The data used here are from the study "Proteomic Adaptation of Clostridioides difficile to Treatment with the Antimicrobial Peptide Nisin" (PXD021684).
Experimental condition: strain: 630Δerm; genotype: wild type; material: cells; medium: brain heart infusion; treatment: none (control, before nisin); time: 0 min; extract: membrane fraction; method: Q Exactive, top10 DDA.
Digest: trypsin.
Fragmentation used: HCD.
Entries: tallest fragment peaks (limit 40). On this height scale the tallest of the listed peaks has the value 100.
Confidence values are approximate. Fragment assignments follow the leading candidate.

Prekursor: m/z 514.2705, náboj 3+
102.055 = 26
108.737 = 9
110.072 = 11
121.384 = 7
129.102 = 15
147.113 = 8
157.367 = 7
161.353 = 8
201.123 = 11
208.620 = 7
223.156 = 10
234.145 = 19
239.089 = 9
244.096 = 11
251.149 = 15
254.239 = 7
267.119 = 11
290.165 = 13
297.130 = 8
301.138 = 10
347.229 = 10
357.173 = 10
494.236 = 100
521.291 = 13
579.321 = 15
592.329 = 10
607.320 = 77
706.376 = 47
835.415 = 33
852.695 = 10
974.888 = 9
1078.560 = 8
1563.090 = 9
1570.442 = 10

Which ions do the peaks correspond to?
y1 +K 147.113, y2 +S 234.145, y3 +I 347.229, y5 +SS 521.291, y6 +A 592.329, b2 +HI 251.149, b4 +QD 494.236, b5 +I 607.320, y1-18 129.102, a2 223.156, a5 579.321, int SI 201.123, E immonium 102.055, H immonium 110.072

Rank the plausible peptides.
HIQDIVENASSISK (confidence 99%)

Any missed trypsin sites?
Missed cleavages: none.

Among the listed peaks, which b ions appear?
b2, b4 and b5.

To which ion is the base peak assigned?
Assignment for m/z 494.236: b4, i.e. the first 4 residues (HIQD), charge 1+.

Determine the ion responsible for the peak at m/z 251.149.
What appears at m/z 251.149 is b2, namely the first 2 residues (HI), charge 1+.